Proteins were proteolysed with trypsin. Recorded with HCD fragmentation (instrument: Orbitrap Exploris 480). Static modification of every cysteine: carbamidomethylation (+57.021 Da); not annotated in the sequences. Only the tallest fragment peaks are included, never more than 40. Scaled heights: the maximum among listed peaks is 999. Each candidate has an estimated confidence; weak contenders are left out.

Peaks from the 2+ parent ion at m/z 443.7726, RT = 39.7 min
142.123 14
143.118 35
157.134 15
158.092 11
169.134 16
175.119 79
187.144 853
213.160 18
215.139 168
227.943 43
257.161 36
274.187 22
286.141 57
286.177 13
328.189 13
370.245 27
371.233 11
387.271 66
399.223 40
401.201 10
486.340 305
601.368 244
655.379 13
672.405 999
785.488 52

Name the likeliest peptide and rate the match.
TLADVLVR (0.99)

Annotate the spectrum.
y(1)	175.119
y(2)	274.187
y(3)	387.271
y(4)	486.340
y(5)	601.368
y(6)	672.405
y(7)	785.488
b(2)	215.139
b(3)	286.177
b(4)	401.201
y(1)-17	158.092
y(2)-17	257.161
y(3)-17	370.245
y(6)-17	655.379
y(6)-17^2	328.189
a(2)	187.144
internal VL	213.160
internal ADV	286.141
internal LADV	399.223

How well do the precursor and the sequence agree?
The calculated value is m/z 443.7715, and the resulting error is +2.6 ppm.

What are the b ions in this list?
b2, b3 and b4.

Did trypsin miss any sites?
No missed sites.

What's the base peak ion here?
That's y(6) at m/z 672.405, in other words the last 6 residues (ADVLVR), charge 1+.